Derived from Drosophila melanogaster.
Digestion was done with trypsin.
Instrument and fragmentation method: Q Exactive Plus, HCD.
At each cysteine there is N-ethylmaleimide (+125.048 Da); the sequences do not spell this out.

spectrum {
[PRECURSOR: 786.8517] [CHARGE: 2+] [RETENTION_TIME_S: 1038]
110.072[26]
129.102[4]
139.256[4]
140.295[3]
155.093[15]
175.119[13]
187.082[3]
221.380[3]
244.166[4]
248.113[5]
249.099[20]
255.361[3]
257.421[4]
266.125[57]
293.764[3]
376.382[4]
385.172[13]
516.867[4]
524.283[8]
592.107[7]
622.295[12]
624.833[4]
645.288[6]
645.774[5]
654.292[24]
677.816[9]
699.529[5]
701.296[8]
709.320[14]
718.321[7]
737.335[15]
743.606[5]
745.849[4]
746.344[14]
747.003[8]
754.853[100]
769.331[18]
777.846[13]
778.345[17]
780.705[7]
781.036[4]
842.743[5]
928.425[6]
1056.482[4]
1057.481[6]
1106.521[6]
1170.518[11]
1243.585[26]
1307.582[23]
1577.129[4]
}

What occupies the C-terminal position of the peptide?
Arginine, R.

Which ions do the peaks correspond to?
{"175.119": "y1 +R", "524.283": "y4 +SYV", "928.425": "y7 +QM[+15.9949]E", "1056.482": "y8 +Q", "1170.518": "y9 +N", "1307.582": "y10 +H", "654.292": "y10 2+", "718.321": "y11 2+ +Q", "266.125": "b2 +HQ", "645.288": "b5 +HNQ", "1106.521": "y9-CH4SO", "1243.585": "y10-CH4SO", "622.295": "y10-CH4SO 2+", "645.774": "y10-NH3 2+", "709.320": "y11-H2O 2+", "248.113": "b2-H2O", "249.099": "b2-NH3", "385.172": "b3-H2O", "754.853": "parent-CH4SO 2+", "777.846": "parent-H2O 2+", "778.345": "parent-NH3 2+", "110.072": "imm(H)", "1057.481": "y8 M+1"}

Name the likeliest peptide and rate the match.
HQHNQQM[+15.9949]ESYVR
Confidence: 99%

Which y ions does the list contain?
y1, y4, y7, y8, y9, y10 and y11.

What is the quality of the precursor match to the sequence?
A theoretical m/z of 786.8522 puts the error at -0.7 ppm.

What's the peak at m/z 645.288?
The signal at m/z 645.288 corresponds to b5, namely the first 5 residues (HQHNQ), charge 1+.